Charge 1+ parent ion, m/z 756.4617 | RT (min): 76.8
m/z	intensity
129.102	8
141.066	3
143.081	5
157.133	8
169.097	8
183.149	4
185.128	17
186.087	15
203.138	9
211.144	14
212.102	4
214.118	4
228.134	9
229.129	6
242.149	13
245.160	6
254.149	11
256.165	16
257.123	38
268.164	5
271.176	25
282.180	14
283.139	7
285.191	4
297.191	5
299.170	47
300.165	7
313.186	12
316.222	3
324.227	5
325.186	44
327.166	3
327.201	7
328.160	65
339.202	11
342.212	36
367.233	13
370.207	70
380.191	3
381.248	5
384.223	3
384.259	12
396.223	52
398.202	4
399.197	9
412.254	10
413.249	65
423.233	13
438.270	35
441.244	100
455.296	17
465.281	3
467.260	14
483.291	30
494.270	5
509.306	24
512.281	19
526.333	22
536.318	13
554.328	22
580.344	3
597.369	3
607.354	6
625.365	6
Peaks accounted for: 441.244 -> b6 | 370.207 -> b5 | 413.249 -> a6 | 299.170 -> internal-ALGG | 342.212 -> a5 | 526.333 -> a7 | 554.328 -> b7 | 185.128 -> y2-H2O | 256.165 -> b3 | 186.087 -> internal-GGA | 536.318 -> b7-H2O | 423.233 -> b6-H2O | 242.149 -> internal-ALG | 313.186 -> b4 | 228.134 -> internal-LGG | 203.138 -> y2 | 625.365 -> b8 | 607.354 -> b8-H2O | 143.081 -> b2 | 285.191 -> a4 | 316.222 -> y3 | 597.369 -> a8
Candidate: AALGGALAL (prob. 0.98)
Formula: C34H61N9O10
Mass error: +0.4 ppm
Protein: Mitotic-spindle organizing protein 2B (MZT2B, Q6NZ67)
Observed mass: 755.454 Da
Residues the ladder does not order: none

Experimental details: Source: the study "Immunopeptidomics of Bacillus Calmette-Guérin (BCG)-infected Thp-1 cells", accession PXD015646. Sample details: organism: Homo sapiens infected with Mycobacterium bovis BCG; strain: THP-1; material: macrophage-like cells (PMA-differentiated); treatment: infection with BCG-GFP; extract: HLA class I-bound peptides (W6/32 immunoprecipitation); fraction: pooled even HPLC fractions. The workflow contained no protease digestion step. MS used: Orbitrap Fusion Lumos.